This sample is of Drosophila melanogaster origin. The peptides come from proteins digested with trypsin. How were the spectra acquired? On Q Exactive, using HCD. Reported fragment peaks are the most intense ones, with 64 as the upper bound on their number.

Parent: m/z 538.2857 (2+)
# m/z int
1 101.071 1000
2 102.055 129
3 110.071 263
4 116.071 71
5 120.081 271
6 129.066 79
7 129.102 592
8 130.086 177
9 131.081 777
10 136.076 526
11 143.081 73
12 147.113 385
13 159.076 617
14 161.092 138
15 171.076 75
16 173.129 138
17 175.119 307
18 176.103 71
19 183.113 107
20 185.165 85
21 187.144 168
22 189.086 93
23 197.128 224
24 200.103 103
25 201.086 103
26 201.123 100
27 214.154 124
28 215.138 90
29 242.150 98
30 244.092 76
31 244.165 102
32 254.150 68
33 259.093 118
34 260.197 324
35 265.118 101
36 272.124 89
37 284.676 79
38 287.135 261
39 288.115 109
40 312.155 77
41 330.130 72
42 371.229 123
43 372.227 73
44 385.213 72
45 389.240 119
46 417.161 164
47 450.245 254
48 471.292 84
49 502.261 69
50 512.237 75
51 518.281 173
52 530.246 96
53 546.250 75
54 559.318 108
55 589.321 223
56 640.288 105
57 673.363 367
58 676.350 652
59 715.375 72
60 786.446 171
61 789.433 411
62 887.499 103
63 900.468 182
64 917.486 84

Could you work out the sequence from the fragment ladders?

With a charge of 2+, the precursor at m/z 538.2857 amounts to 1074.557 Da as a neutral molecule.

Stepping through the y ions from the C-terminus, beginning from water plus a proton (19.018):
y1 147.113: +128.095 = K
y2 260.197: +113.084 = L/I
y3 389.240: +129.043 = E
y4 518.281: +129.041 = E
y5 589.321: +71.040 = A
y6 676.350: +87.029 = S
y7 789.433: +113.083 = L/I
y8 917.486: +128.053 = Q
Delta mass, final y ion to intact peptide (MH+): 158.08 = a gap that could be A + S, or G + T

Reading the b ions from the N-terminus, with a proton (1.007) as the start:
b2 159.076: +158.069 = a gap that could be A + S, or G + T
b3 287.135: +128.059 = Q

Reading, N- to C-terminus: [gap 158.069]QLSAEELK (unresolved stretches are given as masses). L is written for L/I.

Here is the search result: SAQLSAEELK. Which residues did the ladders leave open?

158.069: SA, 158.069 by calculation
The whole peptide comes to 1074.556 Da, against 1074.557 measured.

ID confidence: 99%
Peak labels: imm Q at 101.071; a2 at 131.081; y6 at 676.350; b2 at 159.076; y1-H2O at 129.102; y7 at 789.433; y1 at 147.113; y2 at 260.197; b3 at 287.135; y8-H2O^2+ at 450.245; y5 at 589.321; y8-NH3 at 900.468; y1-NH3 at 130.086; y4 at 518.281; int SAEE at 417.161; imm E at 102.055; y3-H2O at 371.229; y3 at 389.240; y8 at 917.486; int AEE at 330.130